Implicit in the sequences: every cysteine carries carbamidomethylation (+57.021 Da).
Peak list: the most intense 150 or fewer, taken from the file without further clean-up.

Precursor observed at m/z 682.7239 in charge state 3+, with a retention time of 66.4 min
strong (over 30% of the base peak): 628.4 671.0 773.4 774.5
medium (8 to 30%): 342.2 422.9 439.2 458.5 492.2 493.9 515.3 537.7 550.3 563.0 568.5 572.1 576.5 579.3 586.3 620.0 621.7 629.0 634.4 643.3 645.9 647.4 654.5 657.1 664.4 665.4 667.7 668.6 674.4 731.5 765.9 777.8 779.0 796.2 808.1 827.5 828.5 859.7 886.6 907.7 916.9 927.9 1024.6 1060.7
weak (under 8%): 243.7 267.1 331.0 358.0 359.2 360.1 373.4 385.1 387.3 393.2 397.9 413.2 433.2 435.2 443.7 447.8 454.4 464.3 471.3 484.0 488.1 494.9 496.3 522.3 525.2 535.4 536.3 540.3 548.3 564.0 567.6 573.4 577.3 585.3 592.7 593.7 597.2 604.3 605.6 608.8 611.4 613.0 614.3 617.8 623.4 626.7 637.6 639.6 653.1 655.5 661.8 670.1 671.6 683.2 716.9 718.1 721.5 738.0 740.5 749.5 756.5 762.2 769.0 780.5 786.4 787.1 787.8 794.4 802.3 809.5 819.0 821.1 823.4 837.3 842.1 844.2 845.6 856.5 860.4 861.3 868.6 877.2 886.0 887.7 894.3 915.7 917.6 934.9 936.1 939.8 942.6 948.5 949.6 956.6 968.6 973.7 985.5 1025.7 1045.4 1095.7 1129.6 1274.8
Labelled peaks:
393.2: y3
492.2: y4
773.4: y7
886.6: y8
973.7: y9
1060.7: y10
573.4: b5
731.5: b7
422.9: b8²⁺
458.5: b9²⁺
493.9: b10²⁺
537.7: b11²⁺
643.3: b6-NH3
572.1: b12-H2O²⁺
628.4: b13-H2O²⁺
774.5: y7 13C
887.7: y8 13C
Possible identities:
* RFAVVSALAASSLPALVMSR - 99%
Theoretical neutral mass: 2045.1456 Da
Intensity explained: 21%
Bonds covered: 10 of 19
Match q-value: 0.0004
Protein match: Large ribosomal subunit protein uL4 (RPL4, P49669)
Location: 120-139
Taxon: Trypanosoma brucei

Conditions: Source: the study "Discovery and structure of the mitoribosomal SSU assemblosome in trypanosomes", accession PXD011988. The sample under study is from Trypanosoma brucei brucei TREU927. Digestion was done with trypsin. These spectra were measured on LTQ Orbitrap Elite. Fragment masses are of low resolution, good to about 0.5 m/z.